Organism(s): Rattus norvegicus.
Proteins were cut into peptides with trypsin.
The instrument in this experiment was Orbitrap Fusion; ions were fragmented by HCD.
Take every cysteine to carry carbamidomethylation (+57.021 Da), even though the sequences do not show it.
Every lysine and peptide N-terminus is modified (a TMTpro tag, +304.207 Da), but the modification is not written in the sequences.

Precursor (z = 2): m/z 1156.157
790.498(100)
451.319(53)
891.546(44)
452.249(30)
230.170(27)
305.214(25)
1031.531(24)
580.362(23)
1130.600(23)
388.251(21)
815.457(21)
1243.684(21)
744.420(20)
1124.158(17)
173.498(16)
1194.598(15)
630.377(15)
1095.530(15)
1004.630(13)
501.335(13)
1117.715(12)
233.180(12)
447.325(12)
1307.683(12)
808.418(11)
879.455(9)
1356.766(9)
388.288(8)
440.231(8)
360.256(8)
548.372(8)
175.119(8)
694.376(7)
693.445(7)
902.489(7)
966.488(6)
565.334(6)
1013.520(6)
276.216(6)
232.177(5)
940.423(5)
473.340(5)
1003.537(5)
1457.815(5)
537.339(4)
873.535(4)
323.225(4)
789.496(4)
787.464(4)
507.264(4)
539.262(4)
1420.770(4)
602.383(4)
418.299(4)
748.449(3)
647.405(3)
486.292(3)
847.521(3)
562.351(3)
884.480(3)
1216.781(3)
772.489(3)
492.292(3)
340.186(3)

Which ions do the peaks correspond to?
{"305.214": "tag ion", "340.186": "int(PLE)", "451.319": "y1", "452.249": "b1", "501.335": "b2-64", "537.339": "a2", "562.351": "y2-18", "565.334": "b2", "580.362": "y2", "630.377": "b3-64", "693.445": "y3", "694.376": "b3", "744.420": "b4-64", "772.489": "y4-18", "790.498": "y4", "808.418": "b4", "815.457": "b5-64", "873.535": "y5-18", "879.455": "b5", "891.546": "y5", "902.489": "b6-64", "966.488": "b6", "1004.630": "y6", "1031.531": "b7-64", "1095.530": "b7", "1117.715": "y7", "1124.158": "parent-64^2", "1130.600": "b8-64", "1194.598": "b8", "1216.781": "y8", "1243.684": "b9-64", "1307.683": "b9", "1356.766": "b10-64", "1420.770": "b10", "1457.815": "b11-64"}

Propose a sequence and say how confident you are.
M(+15.99)IENASEVLITPLEK
Confidence: 99%

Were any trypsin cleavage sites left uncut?
No site was missed.